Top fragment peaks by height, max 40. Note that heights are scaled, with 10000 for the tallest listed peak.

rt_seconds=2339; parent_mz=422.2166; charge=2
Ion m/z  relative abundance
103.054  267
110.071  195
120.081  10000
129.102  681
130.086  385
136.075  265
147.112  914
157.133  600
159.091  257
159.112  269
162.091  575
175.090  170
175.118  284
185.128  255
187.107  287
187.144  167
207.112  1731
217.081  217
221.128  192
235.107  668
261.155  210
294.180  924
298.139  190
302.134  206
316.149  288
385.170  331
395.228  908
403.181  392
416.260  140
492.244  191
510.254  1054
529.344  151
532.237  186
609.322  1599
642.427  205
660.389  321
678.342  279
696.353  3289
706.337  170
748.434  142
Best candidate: FSVDTFK [0.99]
Precursor mass error: +1.5 ppm; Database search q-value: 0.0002; Residues the ladder does not order: none
Annotated peaks:
| m/z | ion |
|---|---|
| 120.081 | Imm-F |
| 129.102 | y1-18 |
| 130.086 | y1-17 |
| 147.112 | y1 |
| 159.112 | internal SV-28 |
| 187.107 | internal SV |
| 207.112 | a2 |
| 217.081 | internal DT |
| 235.107 | b2 |
| 294.180 | y2 |
| 298.139 | internal VDT-18 |
| 302.134 | internal SVD |
| 316.149 | internal VDT |
| 395.228 | y3 |
| 403.181 | internal SVDT |
| 492.244 | y4-18 |
| 510.254 | y4 |
| 532.237 | b5-18 |
| 609.322 | y5 |
| 678.342 | y6-18 |
| 696.353 | y6 |

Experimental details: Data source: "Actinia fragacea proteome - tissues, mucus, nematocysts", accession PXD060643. The sample was obtained from Actinia fragacea. Recorded for this sample: material: nematocysts; extract: SDT buffer protein extract, trypsin digest. The protease used was trypsin. Spectra were acquired on Q Exactive HF.